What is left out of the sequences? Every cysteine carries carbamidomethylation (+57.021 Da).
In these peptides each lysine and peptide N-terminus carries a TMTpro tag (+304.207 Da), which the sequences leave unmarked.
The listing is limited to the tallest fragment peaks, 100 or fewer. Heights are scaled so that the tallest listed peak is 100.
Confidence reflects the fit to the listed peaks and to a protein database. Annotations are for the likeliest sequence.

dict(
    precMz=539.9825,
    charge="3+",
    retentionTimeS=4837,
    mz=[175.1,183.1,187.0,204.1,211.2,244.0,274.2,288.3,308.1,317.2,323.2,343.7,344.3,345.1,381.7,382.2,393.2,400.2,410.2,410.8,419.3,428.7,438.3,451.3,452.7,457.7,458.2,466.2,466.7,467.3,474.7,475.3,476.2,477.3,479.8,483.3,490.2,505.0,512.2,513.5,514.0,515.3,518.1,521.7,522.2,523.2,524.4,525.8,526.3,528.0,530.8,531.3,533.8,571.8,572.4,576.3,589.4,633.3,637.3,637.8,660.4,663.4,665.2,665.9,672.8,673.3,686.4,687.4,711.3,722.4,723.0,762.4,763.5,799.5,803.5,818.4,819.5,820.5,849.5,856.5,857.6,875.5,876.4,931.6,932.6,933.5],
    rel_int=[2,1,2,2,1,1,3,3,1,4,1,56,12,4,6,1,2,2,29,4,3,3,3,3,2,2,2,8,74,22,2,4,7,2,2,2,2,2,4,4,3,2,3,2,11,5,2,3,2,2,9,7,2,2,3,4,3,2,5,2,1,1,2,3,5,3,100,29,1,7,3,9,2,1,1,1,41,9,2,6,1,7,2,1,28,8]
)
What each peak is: y2 274.2, y4 476.2, y5 589.4, y6 686.4, y6^2+ 343.7, y8 856.5, y8^2+ 428.7, y10^2+ 522.2, b2 475.3, b3 576.3, b5 762.4, b6 819.5, b6^2+ 410.2, b7 932.6, b7^2+ 466.7, b8^2+ 515.3, b10^2+ 637.3, b12^2+ 722.4, y4 iso1 477.3, y6 iso1 687.4, b5 iso1 763.5, b6 iso1 820.5, y8 iso1 857.6, b7 iso1 933.5
Putative peptide: AVTGEGLPLMAVR
Match confidence: 0.99
Modifications: only the fixed ones
Chemical formula: C65[13C]7H125N17[15N]2O20S
Monoisotopic mass: 1616.9245 Da
Precursor error: +0.8 ppm
Intensity explained: 69%
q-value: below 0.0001
Residues whose order the peaks leave open: A1-V2, G4-E5

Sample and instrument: The sample is from Streptomyces formicae. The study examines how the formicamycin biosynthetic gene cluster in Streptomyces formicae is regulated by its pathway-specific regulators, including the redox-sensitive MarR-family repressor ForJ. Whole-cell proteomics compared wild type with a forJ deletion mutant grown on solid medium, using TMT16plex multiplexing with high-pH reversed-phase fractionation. Sample details: material: whole-cell biomass; medium: SFM agar; time: 5 days growth. Enzymatic digestion was performed using trypsin. The spectra come from Orbitrap Eclipse, and fragmentation was by CID. Fragment tolerance: 0.5 m/z.